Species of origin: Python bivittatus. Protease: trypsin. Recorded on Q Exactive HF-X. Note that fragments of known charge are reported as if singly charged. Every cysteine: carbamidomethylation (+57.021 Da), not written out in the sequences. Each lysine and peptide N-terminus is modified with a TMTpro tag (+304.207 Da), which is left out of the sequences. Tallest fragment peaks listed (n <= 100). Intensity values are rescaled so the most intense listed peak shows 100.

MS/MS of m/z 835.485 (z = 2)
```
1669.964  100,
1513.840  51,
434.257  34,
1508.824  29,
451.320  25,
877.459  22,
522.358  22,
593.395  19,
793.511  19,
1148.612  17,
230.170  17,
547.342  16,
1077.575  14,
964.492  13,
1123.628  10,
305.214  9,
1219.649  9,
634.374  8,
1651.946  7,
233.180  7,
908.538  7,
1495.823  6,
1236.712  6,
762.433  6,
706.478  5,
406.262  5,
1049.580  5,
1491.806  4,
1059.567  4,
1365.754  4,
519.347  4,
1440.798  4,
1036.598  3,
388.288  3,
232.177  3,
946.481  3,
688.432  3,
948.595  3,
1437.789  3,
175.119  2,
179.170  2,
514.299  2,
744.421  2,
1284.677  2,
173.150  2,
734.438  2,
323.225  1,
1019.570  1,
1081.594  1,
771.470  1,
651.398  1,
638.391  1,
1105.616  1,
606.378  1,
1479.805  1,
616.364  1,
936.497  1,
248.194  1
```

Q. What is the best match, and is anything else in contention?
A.
- EISQDSLAAK, probability 99%

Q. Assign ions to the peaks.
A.
- 305.214: intact tag
- 406.262: a1
- 434.257: b1
- 451.320: y1
- 519.347: a2
- 522.358: y2
- 547.342: b2
- 593.395: y3
- 606.378: a3
- 616.364: b3-H2O
- 634.374: b3
- 706.478: y4
- 734.438: a4
- 744.421: b4-H2O
- 762.433: b4
- 793.511: y5
- 877.459: b5
- 908.538: y6
- 936.497: a6
- 946.481: b6-H2O
- 964.492: b6
- 1019.570: y7-NH3
- 1036.598: y7
- 1049.580: a7
- 1059.567: b7-H2O
- 1077.575: b7
- 1105.616: y8-H2O
- 1123.628: y8
- 1148.612: b8
- 1219.649: b9
- 1236.712: y9
- 1669.964: precursor